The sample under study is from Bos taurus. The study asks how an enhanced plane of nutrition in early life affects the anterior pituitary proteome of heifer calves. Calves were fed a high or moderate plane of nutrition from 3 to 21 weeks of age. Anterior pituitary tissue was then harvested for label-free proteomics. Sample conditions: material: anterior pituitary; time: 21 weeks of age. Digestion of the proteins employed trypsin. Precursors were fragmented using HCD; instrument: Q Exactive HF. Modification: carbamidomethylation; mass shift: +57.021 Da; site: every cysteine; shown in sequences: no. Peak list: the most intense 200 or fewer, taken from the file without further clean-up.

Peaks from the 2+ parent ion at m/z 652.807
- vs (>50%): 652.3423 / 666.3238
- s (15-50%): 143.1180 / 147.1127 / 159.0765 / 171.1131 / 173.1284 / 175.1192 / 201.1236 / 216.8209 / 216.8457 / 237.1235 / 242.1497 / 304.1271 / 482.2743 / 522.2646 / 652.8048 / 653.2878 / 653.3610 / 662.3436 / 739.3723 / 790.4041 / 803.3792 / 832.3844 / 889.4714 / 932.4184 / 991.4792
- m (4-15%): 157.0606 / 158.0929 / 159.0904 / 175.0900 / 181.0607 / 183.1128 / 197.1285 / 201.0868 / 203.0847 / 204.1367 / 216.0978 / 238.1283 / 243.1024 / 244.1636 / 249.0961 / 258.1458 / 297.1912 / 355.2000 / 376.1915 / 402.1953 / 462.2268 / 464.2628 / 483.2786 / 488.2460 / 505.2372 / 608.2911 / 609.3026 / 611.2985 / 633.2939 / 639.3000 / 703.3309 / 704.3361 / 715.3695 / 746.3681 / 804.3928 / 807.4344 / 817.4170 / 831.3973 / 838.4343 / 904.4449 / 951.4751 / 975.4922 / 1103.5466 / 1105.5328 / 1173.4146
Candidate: GLAMEHGSPYSR 99%
Chemical formula: C55H85N17O18S; Calculated mass: 1303.5979 Da; Intensity explained: 29%; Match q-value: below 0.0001; Organism: Bos taurus; Precursor neutral mass: 1303.599 Da; Residues the ladder does not order: G1-L2, P9-S11
Peak annotations: 666.32 = y6, 242.15 = b3, 652.80 = precursor 2+, 803.38 = y7, 175.12 = y1, 171.11 = b2, 932.42 = y8, 143.12 = a2, 522.26 = y4, 505.24 = y4-NH3, 402.20 = y7 2+, 609.30 = y5, 611.30 = a6, 639.30 = b6, 158.09 = y1-NH3